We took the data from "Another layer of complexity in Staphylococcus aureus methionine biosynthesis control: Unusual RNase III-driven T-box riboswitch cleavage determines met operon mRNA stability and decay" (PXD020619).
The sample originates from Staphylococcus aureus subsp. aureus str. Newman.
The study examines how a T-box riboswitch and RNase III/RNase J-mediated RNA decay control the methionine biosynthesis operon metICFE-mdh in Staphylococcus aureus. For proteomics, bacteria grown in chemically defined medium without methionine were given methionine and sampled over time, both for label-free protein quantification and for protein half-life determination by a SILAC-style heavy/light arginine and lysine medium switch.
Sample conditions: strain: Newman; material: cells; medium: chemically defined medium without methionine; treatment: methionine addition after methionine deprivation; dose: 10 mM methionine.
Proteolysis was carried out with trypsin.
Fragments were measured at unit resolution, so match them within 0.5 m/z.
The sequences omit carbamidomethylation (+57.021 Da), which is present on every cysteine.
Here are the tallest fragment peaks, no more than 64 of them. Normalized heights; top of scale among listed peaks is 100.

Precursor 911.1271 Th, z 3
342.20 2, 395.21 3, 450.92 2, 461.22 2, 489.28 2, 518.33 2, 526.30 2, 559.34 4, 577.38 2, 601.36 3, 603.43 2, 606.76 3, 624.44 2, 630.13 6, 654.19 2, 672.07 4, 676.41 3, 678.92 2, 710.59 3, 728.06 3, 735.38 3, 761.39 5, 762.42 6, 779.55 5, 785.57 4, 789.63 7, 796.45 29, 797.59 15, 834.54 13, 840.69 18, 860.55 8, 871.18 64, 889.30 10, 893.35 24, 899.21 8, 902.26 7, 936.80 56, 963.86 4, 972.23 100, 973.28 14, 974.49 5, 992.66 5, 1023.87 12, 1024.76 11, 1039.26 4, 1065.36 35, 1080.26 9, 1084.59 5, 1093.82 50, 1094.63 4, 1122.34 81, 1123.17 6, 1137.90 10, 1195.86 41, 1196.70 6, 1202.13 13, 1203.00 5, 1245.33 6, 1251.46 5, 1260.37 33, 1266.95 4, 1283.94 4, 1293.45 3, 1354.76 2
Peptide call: IVEFGGWAMPVQFSSIKEEHNAVR
ID confidence: fairly high, 90%
Formula: C124H187N33O35S | Mass error: +0.2 ppm | Intensity explained: 66% | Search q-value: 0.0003 | Protein's organism: Staphylococcus aureus | Measured neutral mass: 2730.359 Da
Identified fragments:
ion	m/z
b3	342.20
b4	489.28
b6	603.43
b21³⁺	796.45
y22-H2O³⁺	834.54
y22³⁺	840.69
b8	860.55
y15²⁺	871.18
y16²⁺	936.80
y17²⁺	972.23
y18²⁺	1065.36
y19²⁺	1093.82
y20²⁺	1122.34
y21²⁺	1195.86
y22²⁺	1260.37